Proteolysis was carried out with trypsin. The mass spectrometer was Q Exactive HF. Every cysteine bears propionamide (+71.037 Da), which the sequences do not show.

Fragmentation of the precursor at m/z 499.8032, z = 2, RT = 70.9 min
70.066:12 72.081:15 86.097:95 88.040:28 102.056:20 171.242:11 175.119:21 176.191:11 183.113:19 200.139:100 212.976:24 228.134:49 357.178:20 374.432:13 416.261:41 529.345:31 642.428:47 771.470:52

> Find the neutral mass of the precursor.
Computed: 997.592 Da. Method: (m/z − 1.00728) × 2.

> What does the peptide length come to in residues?
The peptide is 9 residues long.

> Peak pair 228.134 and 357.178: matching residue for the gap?
A difference of 129.044 is observed; it matches glutamate (E), residue mass 129.043.

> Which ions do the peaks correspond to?
- y1, 175.119
- y4, 416.261
- y5, 529.345
- y6, 642.428
- y7, 771.470
- b2, 228.134
- b3, 357.178
- a2, 200.139
- Imm-V, 72.081
- Imm-L/I, 86.097
- Imm-E, 102.056

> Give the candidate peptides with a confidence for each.
NLELLAVAR
Confidence: 99%

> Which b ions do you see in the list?
b2 and b3.